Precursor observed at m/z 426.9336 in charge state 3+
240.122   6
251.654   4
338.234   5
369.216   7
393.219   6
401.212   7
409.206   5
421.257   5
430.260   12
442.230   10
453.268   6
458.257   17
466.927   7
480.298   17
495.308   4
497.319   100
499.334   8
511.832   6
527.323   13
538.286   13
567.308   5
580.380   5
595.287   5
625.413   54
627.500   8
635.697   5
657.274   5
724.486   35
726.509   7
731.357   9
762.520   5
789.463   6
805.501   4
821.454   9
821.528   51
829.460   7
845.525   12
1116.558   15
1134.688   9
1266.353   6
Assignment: KESLPVKPRPK (90%)
Modified residues: none | Precursor error: -2.3 ppm | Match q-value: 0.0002
Matched peaks:
ion	m/z
parent-NH3+++	421.26
b4	458.26
y4-NH3	480.30
y4	497.32
b5-NH3	538.29
y5	625.41
y6	724.49
y7	821.53

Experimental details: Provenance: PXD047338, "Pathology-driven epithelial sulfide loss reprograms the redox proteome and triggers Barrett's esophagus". The material is from Homo sapiens. Experimental condition: material: esophageal biopsy. Peptides were generated by digestion with trypsin. The instrument was timsTOF Pro 2.